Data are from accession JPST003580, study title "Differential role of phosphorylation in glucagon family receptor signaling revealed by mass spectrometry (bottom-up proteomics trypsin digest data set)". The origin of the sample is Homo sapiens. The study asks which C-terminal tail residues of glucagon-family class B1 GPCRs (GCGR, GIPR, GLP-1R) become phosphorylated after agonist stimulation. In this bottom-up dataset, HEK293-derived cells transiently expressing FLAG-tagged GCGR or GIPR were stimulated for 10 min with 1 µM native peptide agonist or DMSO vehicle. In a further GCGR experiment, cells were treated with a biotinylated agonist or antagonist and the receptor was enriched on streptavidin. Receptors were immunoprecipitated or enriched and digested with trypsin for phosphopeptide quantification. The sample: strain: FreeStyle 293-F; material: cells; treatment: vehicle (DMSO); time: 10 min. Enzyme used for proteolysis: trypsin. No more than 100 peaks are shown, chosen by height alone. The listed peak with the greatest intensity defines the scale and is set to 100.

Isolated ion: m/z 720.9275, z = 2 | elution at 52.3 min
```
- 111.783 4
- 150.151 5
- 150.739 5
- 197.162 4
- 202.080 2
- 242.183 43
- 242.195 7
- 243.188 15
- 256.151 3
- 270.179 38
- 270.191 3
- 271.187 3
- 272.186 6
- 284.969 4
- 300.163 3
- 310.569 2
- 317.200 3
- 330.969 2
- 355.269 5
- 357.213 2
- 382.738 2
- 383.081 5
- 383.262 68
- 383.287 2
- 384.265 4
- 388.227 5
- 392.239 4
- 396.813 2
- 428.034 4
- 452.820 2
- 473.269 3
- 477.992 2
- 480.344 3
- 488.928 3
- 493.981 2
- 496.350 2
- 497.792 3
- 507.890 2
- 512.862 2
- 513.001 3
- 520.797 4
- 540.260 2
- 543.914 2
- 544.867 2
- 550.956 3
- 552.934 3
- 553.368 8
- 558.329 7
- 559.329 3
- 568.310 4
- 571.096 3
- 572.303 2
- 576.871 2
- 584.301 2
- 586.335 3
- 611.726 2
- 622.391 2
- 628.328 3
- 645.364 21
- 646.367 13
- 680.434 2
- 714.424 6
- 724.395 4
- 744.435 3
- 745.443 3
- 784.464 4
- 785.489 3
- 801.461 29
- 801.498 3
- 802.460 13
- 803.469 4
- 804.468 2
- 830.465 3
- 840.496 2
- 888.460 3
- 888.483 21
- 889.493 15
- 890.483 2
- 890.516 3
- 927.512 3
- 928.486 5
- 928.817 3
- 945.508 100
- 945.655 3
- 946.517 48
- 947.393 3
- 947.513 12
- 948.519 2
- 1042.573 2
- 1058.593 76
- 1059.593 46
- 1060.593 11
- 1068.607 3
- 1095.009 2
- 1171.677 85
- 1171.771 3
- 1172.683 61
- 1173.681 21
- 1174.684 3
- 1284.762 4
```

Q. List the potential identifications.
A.
- (cam)-VIIIGSGVSGLAAAR (prob. 0.85)
- another sequence or form (prob. 0.15)

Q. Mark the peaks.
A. {"945.508": "y11", "1171.677": "y13", "1058.593": "y12", "383.262": "b3", "1172.683": "y13 isotope", "946.517": "y11 isotope", "1059.593": "y12 isotope", "242.183": "a2", "270.179": "b2", "801.461": "y9", "645.364": "y7", "1173.681": "y13 2nd isotope", "888.483": "y10", "243.188": "a2 isotope", "889.493": "y10 isotope", "802.460": "y9 isotope", "646.367": "y7 isotope", "947.513": "y11 2nd isotope", "1060.593": "y12 2nd isotope", "553.368": "b5", "558.329": "y6", "928.486": "y11-NH3", "355.269": "a3", "388.227": "y4", "520.797": "y12-H2O++", "1284.762": "y14", "803.469": "y9 2nd isotope", "384.265": "b3 isotope", "927.512": "y11-H2O", "586.335": "y13++", "300.163": "y3-NH3", "628.328": "y7-NH3", "559.329": "y6 isotope", "1174.684": "y13 3rd isotope", "744.435": "y8", "804.468": "y9 3rd isotope", "496.350": "b4", "948.519": "y11 3rd isotope", "622.391": "b6-H2O", "202.080": "int(GSG)", "357.213": "int(VSGL)"}

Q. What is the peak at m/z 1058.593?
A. The ion at m/z 1058.593 is y12, corresponding to the last 12 residues (IGSGVSGLAAAR), charge 1+.